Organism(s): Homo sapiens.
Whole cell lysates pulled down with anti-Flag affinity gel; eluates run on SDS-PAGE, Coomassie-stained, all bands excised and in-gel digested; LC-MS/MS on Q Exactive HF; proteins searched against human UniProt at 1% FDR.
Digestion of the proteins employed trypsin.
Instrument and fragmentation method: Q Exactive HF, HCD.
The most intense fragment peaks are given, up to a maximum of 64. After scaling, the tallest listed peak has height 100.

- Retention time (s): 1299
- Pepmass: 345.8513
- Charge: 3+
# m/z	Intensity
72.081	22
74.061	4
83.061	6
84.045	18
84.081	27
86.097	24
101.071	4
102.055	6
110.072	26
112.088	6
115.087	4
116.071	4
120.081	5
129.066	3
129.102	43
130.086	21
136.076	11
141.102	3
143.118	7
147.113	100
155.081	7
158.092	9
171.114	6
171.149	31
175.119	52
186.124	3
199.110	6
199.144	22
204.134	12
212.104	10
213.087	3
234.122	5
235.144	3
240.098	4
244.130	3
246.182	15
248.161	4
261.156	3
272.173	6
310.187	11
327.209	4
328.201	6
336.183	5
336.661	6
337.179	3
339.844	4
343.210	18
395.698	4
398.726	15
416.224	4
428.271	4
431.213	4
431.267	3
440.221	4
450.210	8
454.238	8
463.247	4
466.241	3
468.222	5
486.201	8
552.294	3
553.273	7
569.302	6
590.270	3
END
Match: QE[Dehydrated]ARPEPAR (very likely)
Chemical formula: C43H70N16O14
Precursor mass error: +6.1 ppm
Bonds covered: 6 of 8
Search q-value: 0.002
Protein match: Double-stranded RNA-specific adenosine deaminase (ADAR, P55265)
Residues: 423-431
Precursor neutral mass: 1034.532 Da
Stretches of unproven order: A3-R4, P5-E6
Assignments:
84.045	imm E-H2O
101.071	a1
102.055	imm E
112.088	imm R-NH3
158.092	y1-NH3
175.119	y1
212.104	a2
234.122	b4++
240.098	b2
339.844	precursor-H2O+++
343.210	y3
395.698	b7++
398.726	y7++
431.213	b8++
450.210	b4-NH3
454.238	y8++
569.302	y5